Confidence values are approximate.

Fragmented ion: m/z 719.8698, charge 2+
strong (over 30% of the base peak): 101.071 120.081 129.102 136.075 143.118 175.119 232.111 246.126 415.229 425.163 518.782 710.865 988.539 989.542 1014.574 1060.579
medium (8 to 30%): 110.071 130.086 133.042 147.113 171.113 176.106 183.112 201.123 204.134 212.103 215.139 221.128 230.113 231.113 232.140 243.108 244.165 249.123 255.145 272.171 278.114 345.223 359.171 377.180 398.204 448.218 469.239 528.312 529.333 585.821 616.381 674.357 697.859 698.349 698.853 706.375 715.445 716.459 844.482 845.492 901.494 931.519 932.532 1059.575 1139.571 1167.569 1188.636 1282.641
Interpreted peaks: 133.042 [Imm-C(cam)] | 175.119 [y1] | 183.112 [b2-H2O] | 201.123 [b2] | 255.145 [y2-NH3] | 272.171 [y2] | 425.163 [b4] | 710.865 [precursor-H2O++] | 1014.574 [y9] | 1139.571 [a11] | 1167.569 [b11]
Ranking: {"LSSDGVLTIC[Carbamidomethyl]VPR with a sodium ion in place of a proton (+21.982 Da); the site is not settled": "40%", "anything else": "60%"}
Measured neutral mass: 1437.725 Da

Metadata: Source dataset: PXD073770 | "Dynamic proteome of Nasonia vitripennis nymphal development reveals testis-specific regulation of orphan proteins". The sample derives from Nasonia vitripennis. Digestion of the proteins employed trypsin. Note that the instrument was Q Exactive HF.